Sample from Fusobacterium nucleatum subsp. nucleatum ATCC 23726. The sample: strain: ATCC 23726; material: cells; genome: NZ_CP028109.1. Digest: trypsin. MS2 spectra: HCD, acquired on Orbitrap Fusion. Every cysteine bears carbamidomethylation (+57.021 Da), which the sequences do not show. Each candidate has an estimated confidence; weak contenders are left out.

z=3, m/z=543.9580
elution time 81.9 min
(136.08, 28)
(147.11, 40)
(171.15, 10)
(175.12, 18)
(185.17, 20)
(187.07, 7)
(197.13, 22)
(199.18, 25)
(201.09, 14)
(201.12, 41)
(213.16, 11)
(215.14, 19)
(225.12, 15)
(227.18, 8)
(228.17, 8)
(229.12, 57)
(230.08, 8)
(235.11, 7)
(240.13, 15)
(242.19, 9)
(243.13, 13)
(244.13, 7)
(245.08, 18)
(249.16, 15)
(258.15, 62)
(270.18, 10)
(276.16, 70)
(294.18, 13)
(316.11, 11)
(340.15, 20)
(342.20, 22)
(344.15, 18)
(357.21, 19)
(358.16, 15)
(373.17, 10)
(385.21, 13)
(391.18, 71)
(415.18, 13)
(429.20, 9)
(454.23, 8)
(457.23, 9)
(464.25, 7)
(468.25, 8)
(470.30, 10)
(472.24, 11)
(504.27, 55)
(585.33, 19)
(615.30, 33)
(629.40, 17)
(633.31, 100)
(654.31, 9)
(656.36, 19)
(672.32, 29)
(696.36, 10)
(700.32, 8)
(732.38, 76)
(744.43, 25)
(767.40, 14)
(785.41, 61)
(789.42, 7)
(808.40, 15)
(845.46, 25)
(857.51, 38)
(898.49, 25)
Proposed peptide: IKDLDAELVEIDEK
Estimated confidence: 0.99
Molecular formula: C71H120N16O27; Calculated mass: 1628.8509 Da; Precursor error: +0.8 ppm; Share of listed intensity explained: 74%; Cleavages seen: 12 of 13; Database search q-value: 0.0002; Order not shown by the fragments: I1-K2
Interpreted peaks:
633.31: y5
732.38: y6
391.18: y3
276.16: y2
258.15: y2-H2O
785.41: b7
229.12: int. DL
504.27: y4
201.12: int. DL-CO
147.11: y1
615.30: y5-H2O
845.46: y7
898.49: b8
342.20: int. ELV
185.17: int. LV-CO
340.15: int. EID-H2O
215.14: int. EL-CO
357.21: b3
585.33: b5
656.36: b6
245.08: int. DE
344.15: int. DLD
358.16: int. EID
225.12: int. EL-H2O
767.40: b7-H2O
201.09: int. AE
415.18: int. DLDA
243.13: int. EL
316.11: int. DAE
472.24: int. KDLD
213.16: int. LV
470.30: b4
373.17: y3-H2O
242.19: b2
429.20: int. LDAE
457.23: int. VEID
244.13: int. KD
187.07: int. DA